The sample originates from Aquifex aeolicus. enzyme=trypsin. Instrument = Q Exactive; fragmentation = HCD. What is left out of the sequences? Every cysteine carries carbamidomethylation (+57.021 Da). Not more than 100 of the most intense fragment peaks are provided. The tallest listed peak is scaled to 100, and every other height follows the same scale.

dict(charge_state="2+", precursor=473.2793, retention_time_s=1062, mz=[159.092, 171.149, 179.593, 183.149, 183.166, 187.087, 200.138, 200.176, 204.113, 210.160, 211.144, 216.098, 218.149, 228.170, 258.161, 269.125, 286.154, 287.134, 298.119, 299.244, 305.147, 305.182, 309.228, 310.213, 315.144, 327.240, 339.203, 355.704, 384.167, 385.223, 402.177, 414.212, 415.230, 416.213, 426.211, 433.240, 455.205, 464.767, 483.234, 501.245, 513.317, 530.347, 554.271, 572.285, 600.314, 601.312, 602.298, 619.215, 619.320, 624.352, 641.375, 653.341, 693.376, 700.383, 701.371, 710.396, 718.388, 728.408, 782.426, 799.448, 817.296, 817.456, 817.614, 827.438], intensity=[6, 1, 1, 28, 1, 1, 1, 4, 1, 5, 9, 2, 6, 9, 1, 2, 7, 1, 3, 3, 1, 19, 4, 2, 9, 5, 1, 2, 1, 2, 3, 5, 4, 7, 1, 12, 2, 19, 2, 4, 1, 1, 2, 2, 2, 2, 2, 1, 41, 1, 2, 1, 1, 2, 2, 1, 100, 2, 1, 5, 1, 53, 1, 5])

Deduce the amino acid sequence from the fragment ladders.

The precursor appears at m/z 473.2793 with charge 2+; its neutral mass is 944.544 Da.

y series from the C-terminal end, starting value H2O + H+ (19.018):
y2 218.149: +199.131 = a gap that may be A + K (this step gives no order)
y3 305.182: +87.033 = S
y4 433.240: +128.058 = Q
y5 619.320: +186.080 = W
y6 718.388: +99.068 = V
y7 817.456: +99.068 = V
From the last y ion up to MH+: 128.10 = K

b series read N-terminus first; origin at a proton (1.007):
b2 228.170: +227.163 = a gap that may be K + V (this step gives no order)
b3 327.240: +99.070 = V
b4 513.317: +186.077 = W
b5 641.375: +128.058 = Q
b6 728.408: +87.033 = S
b7 799.448: +71.040 = A
MH+ - H2O - last b ion: 128.09 = K

KVVWQSAK, calculated mass 944.544 Da, is the peptide that was matched.

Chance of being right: 99%
Identified fragments: 159.092 = imm(W); 200.138 = y2-18; 200.176 = a2; 210.160 = b2-18; 211.144 = b2-17; 216.098 = internal-QS; 218.149 = y2; 228.170 = b2; 258.161 = internal-VW-28; 269.125 = internal-QSA-18; 286.154 = internal-VW; 287.134 = internal-QSA; 299.244 = a3; 305.182 = y3; 309.228 = b3-18; 310.213 = b3-17; 315.144 = internal-WQ; 327.240 = b3; 355.704 = b6-18^2; 384.167 = internal-WQS-18; 385.223 = internal-VVW; 402.177 = internal-WQS; 414.212 = internal-VWQ; 415.230 = y4-18; 416.213 = y4-17; 433.240 = y4; 464.767 = p-17^2; 501.245 = internal-VWQS; 513.317 = b4; 601.312 = y5-18; 602.298 = y5-17; 619.320 = y5; 624.352 = b5-17; 641.375 = b5; 700.383 = y6-18; 710.396 = b6-18; 718.388 = y6; 728.408 = b6; 782.426 = b7-17; 799.448 = b7; 817.456 = y7